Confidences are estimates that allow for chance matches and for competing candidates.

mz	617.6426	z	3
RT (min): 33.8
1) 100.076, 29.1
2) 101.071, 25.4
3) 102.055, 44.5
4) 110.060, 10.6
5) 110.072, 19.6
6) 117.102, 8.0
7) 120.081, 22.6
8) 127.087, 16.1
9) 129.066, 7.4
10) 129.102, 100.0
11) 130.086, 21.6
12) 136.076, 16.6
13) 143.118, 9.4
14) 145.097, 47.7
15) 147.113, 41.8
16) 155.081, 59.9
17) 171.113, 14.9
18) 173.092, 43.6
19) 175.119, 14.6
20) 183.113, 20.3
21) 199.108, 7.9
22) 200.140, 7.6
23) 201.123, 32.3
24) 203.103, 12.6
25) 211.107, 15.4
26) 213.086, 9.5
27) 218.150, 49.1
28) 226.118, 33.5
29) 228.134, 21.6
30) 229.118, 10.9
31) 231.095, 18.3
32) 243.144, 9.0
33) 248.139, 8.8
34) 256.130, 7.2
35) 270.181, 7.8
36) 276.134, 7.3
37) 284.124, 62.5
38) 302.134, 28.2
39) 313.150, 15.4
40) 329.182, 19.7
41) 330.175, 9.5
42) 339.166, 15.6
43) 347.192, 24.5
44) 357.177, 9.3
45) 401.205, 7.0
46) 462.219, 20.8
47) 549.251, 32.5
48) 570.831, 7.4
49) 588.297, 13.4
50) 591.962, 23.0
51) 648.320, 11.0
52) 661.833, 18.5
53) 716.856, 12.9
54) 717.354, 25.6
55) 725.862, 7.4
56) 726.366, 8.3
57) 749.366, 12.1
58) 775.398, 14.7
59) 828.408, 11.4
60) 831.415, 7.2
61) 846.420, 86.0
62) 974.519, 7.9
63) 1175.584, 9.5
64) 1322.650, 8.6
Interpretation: ATEVQFSNKPTVSN(deam)EAK
Probability: 99%
Alternatives: n/a
Mods: deamidation on N14; Chemical formula: C79H127N21O30; Calculated mass: 1849.9058 Da; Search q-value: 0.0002; Observed mass: 1849.906 Da
Fragment matches: y1 147.113 | y2 218.150 | y3 347.192 | y4 462.219 | y5 549.251 | y6 648.320 | y7 749.366 | y8 846.420 | y9 974.519 | y11 1175.584 | y11++ 588.297 | y12 1322.650 | y12++ 661.833 | y13++ 725.862 | y14++ 775.398 | b2 173.092 | b3 302.134 | b4 401.205 | y1-H2O 129.102 | y1-NH3 130.086 | y2-H2O 200.140 | y2-NH3 201.123 | y3-H2O 329.182 | y8-H2O 828.408 | y13-H2O++ 716.856 | y13-NH3++ 717.354 | b2-H2O 155.081 | b3-H2O 284.124 | a2 145.097 | int PT-CO 171.113 | int PT 199.108 | int TE-CO 203.103 | int EV-H2O 211.107 | int TE-H2O 213.086 | int VQ 228.134 | int EV 229.118 | int TE 231.095 | int NK 243.144 | int QF-CO 248.139 | int QF 276.134 | int SNK 330.175 | int EVQ-H2O 339.166 | int EVQ 357.177 | immonium Q 101.071 | immonium E 102.055 | immonium F 120.081 | y13++ M+1 726.366

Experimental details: In terms of species, the sample is from Drosophila melanogaster. Digested with trypsin. Instrument: Q Exactive (fragmentation by HCD).